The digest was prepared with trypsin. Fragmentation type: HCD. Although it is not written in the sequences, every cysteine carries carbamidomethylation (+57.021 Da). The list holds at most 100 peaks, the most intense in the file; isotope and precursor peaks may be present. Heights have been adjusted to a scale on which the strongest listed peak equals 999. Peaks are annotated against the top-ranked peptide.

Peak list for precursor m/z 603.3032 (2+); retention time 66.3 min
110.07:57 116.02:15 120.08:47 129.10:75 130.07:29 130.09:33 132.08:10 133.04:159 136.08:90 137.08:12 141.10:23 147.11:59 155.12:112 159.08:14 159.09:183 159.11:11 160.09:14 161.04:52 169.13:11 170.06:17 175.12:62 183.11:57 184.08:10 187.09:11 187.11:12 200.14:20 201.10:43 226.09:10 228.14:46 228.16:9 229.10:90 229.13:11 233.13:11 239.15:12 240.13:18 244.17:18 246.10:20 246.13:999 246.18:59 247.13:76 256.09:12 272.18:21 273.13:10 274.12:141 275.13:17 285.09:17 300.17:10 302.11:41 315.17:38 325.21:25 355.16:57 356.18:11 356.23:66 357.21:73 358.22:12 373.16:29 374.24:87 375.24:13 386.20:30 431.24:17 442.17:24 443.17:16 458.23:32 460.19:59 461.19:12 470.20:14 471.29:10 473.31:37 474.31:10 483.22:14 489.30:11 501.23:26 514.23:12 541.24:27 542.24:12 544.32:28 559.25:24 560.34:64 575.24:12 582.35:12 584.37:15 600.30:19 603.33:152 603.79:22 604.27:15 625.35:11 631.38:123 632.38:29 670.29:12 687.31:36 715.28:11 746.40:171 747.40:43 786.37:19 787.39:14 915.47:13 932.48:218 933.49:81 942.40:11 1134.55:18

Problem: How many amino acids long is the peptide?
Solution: It has 10 residues.

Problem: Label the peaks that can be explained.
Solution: 147.11: y_1, 246.18: y_2, 374.24: y_3, 473.31: y_4, 560.34: y_5, 631.38: y_6, 746.40: y_7, 932.48: y_8, 274.12: b_2, 129.10: y_1-H2O, 130.09: y_1-NH3, 356.23: y_3-H2O, 357.21: y_3-NH3, 458.23: y_8-NH3^2, 715.28: b_6-H2O, 133.04: a_1, 246.13: a_2, 159.08: internal-AS, 159.11: internal-SV-CO, 187.11: internal-SV, 272.18: internal-LW-CO, 300.17: internal-LW, 302.11: internal-WD, 315.17: internal-SVQ, 386.20: internal-ASVQ, 159.09: immonium W, 160.09: immonium W iso1, 247.13: a_2 iso1, 275.13: b_2 iso1, 358.22: y_3-NH3 iso1, 375.24: y_3 iso1, 474.31: y_4 iso1, 632.38: y_6 iso1, 747.40: y_7 iso1, 933.49: y_8 iso1

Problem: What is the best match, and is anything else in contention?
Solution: CLWDASVQVK
Estimated probability: 99%

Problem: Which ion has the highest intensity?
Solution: m/z 246.13 is a_2: the first 2 residues (CL), charge 1+, minus CO.

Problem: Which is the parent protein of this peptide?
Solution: Uromodulin (UMOD, P07911), residues 256 to 265.